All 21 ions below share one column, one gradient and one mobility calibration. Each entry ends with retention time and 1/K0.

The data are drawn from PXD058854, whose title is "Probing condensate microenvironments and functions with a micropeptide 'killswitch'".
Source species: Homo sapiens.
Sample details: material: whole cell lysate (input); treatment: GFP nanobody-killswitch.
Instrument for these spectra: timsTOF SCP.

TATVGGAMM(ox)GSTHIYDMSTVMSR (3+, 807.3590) RT 37.8 min; 1/K0 = 1.075
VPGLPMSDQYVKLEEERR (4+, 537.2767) RT 35.5 min; 1/K0 = 0.801
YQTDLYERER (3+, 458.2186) RT 17.4 min; 1/K0 = 0.786
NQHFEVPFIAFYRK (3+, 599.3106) RT 44.2 min; 1/K0 = 0.872
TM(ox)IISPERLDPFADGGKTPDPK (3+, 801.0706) RT 39.4 min; 1/K0 = 1.056
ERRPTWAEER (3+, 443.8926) RT 13.5 min; 1/K0 = 0.750
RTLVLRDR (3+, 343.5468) RT 13.4 min; 1/K0 = 0.700
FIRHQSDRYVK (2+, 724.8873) RT 11.4 min; 1/K0 = 1.008
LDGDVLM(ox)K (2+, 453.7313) RT 20.9 min; 1/K0 = 0.785
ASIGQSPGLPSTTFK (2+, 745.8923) RT 32.8 min; 1/K0 = 1.008
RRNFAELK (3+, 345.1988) RT 13.3 min; 1/K0 = 0.699
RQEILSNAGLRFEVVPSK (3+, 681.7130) RT 37.1 min; 1/K0 = 0.960
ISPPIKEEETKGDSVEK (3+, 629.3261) RT 18.1 min; 1/K0 = 0.936
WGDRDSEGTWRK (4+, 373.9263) RT 15.6 min; 1/K0 = 0.693
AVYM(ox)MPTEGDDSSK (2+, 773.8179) RT 22.6 min; 1/K0 = 1.007
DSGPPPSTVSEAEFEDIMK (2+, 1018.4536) RT 44.0 min; 1/K0 = 1.203
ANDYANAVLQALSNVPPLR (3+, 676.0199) RT 60.9 min; 1/K0 = 0.938
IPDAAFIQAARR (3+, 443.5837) RT 30.6 min; 1/K0 = 0.768
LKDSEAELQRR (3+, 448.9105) RT 12.1 min; 1/K0 = 0.762
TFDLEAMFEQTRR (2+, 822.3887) RT 47.2 min; 1/K0 = 1.123
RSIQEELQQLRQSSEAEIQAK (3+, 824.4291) RT 40.4 min; 1/K0 = 1.030